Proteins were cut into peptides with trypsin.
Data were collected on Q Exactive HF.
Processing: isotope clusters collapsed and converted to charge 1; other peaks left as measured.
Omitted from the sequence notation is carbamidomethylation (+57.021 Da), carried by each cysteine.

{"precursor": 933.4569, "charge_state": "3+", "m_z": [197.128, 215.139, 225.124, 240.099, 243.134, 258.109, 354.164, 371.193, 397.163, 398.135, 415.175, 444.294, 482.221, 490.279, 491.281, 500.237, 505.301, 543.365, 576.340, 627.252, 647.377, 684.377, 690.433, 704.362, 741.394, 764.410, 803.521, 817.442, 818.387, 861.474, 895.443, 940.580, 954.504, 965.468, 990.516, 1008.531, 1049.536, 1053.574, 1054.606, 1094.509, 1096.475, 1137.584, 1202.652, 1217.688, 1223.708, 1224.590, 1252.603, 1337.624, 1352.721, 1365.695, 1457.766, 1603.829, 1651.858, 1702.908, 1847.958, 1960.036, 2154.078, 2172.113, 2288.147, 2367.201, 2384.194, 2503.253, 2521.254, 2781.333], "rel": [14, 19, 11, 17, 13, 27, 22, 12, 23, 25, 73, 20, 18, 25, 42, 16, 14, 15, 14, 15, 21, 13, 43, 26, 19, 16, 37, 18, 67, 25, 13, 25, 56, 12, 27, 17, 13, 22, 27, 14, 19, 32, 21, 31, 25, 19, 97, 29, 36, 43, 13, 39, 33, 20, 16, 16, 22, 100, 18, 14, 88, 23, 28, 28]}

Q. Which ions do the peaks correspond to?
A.
- y4, 444.294
- y5 +V, 543.365
- y6 +F, 690.433
- y7 +L, 803.521
- y8 +H, 940.580
- y9 +N, 1054.606
- y10 +Y, 1217.688
- y13 +EQE, 1603.829
- y14 +V, 1702.908
- y17 +SGL, 1960.036
- y19 +PD, 2172.113
- y21 +PD, 2384.194
- y22 +H, 2521.254
- b3 +YNH, 415.175
- b5 +PD, 627.252
- b10, 1096.475
- y12-NH3, 1457.766
- y19-H2O, 2154.078
- y21-NH3, 2367.201
- y22-H2O, 2503.253
- y22-NH3^2, 1252.603
- b3-H2O, 397.163
- int. EQ-H2O, 240.099
- int. EQ, 258.109

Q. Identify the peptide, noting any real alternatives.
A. YNHPDPDSGLVEQEYNHLFVGLVR (very high)

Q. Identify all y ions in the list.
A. y4, y5, y6, y7, y8, y9, y10, y13, y14, y17, y19, y21 and y22.